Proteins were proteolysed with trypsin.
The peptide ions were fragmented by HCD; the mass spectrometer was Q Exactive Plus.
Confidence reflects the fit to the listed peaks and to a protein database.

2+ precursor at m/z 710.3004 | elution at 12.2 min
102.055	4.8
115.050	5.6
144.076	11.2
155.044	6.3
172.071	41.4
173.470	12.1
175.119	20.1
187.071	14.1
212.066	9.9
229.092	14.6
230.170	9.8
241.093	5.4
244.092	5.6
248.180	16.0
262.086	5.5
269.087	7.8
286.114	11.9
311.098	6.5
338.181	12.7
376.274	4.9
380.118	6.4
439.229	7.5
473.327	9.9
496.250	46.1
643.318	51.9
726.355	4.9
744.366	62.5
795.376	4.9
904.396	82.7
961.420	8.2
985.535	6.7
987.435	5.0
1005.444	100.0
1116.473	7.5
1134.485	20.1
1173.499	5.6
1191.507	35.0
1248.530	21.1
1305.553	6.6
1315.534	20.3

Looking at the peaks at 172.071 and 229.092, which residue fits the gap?
A gap of 57.021 fits glycine (G), residue mass 57.021.

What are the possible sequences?
NGGGETC[Carbamidomethyl]TFGTYR (confidence 99%)

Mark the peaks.
immonium E (102.055) | int(GG) (115.050) | a2 (144.076) | b2-NH3 (155.044) | b2 (172.071) | y1 (175.119) | int(GE) (187.071) | b3-NH3 (212.066) | b3 (229.092) | int(GGE) (244.092) | int(TC[Carbamidomethyl]) (262.086) | b4-NH3 (269.087) | b4 (286.114) | y2 (338.181) | y3 (439.229) | y4 (496.250) | y5 (643.318) | y6-H2O (726.355) | y6 (744.366) | y7 (904.396) | y8-H2O (987.435) | y8 (1005.444) | y9-H2O (1116.473) | y9 (1134.485) | y10-H2O (1173.499) | y10 (1191.507) | y11 (1248.530) | y12 (1305.553)